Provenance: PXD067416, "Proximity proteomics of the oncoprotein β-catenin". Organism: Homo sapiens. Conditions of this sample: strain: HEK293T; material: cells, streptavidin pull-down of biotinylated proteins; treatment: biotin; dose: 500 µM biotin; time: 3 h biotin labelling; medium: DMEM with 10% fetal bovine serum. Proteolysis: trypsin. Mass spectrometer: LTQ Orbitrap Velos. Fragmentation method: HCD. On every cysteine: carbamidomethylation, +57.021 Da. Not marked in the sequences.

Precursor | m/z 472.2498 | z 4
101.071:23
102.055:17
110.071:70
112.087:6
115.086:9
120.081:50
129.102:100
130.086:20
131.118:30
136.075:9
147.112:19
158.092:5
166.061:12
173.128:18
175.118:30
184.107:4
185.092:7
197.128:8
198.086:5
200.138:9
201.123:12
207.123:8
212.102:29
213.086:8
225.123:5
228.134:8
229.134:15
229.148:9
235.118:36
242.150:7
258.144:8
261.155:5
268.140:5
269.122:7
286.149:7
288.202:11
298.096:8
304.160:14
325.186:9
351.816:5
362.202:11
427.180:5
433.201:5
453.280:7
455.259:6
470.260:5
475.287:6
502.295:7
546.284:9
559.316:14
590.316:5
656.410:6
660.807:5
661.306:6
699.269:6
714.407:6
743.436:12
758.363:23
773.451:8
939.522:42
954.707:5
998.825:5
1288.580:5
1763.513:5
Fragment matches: {"147.112": "y1 +K", "362.202": "y3 +SQ", "475.287": "y4 +L", "590.316": "y5 +D", "660.807": "y12 2+", "212.102": "b2 +PN", "325.186": "b3 +I", "453.280": "b4 +K", "129.102": "y1-H2O", "130.086": "y1-NH3", "258.144": "y2-NH3", "184.107": "a2", "101.071": "imm Q", "110.071": "imm H", "120.081": "imm F", "661.306": "y12 2+ 13C"}
Possible peptides: {"PNIKIFSGSSHQDLSQK": "99%"}
Modified residues: none; Chemical formula: C82H132N24O27; Share of listed intensity explained: 42%; Backbone bonds with an ion: 8 of 16; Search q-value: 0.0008; Residues whose order the peaks leave open: P1-N2, F6-Q12, S15-Q16